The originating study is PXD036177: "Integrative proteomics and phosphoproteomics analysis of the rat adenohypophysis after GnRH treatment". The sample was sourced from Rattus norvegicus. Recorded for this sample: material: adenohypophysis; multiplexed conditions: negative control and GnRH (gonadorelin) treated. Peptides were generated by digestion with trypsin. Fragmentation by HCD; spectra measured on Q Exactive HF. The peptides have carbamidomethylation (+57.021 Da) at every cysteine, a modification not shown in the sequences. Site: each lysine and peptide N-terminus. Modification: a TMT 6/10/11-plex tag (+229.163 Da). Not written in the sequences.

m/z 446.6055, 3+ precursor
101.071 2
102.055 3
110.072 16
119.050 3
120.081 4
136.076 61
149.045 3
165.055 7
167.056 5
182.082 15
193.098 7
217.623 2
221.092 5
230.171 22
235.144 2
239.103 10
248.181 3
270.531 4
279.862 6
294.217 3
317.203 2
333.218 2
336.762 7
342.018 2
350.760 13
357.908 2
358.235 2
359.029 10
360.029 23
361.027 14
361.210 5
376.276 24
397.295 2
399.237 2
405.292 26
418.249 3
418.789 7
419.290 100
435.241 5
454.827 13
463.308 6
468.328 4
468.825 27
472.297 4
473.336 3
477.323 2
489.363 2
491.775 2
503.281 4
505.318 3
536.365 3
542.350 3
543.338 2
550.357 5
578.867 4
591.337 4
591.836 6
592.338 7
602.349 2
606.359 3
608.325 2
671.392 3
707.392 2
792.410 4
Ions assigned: 182.082 [y1], 239.103 [y2], 294.217 [b1(2+)], 350.760 [b2(2+)], 419.290 [b3(2+)], 468.825 [b4(2+)], 550.357 [b5(2+)], 578.867 [b6(2+)], 221.092 [y2-H2O], 110.072 [imm. H], 136.076 [imm. Y], 230.171 [tag ion]
Sequence: KIHVYGY (confidence 99%)
Mods: only the fixed ones; Error: +2.8 ppm; Order not shown by the fragments: none